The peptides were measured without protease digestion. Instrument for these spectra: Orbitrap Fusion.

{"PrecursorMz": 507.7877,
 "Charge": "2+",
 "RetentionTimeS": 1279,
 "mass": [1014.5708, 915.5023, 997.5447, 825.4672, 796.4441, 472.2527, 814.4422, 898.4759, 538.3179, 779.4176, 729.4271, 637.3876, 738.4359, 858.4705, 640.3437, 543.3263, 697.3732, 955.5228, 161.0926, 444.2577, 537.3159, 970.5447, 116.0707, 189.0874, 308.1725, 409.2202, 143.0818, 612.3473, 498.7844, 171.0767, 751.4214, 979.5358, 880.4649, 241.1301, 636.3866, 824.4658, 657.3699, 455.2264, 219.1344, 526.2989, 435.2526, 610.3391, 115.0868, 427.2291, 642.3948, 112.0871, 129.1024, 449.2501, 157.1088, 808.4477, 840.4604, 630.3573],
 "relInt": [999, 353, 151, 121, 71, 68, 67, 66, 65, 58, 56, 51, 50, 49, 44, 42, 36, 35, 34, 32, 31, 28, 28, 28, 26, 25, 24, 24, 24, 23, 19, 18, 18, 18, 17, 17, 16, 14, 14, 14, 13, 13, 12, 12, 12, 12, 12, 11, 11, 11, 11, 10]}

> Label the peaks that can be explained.
prec 1014.5708; b7 796.4441; b4 472.2527; b7-NH3 779.4176; y7 729.4271; y8 858.4705; b6 640.3437; y5 543.3263; a4 444.2577; a6 612.3473; prec-H2O++ 498.7844; b8-NH3 880.4649; b4-NH3 455.2264; y2 219.1344; y5-NH3 526.2989; y6 642.3948; imm. R-NH3 112.0871; b8++ 449.2501; y8-H2O 840.4604

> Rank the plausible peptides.
RESVPARTV
P(correct): 99%

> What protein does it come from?
Gamma-aminobutyric acid receptor subunit alpha-1 (GABRA1, P14867), residues 276 to 284 (not unique: other genes encoding it, 3).

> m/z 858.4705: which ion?
m/z 858.4705 = y8; the last 8 residues (ESVPARTV), charge 1+.

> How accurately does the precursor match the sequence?
Computed m/z 507.7882, giving -0.9 ppm error.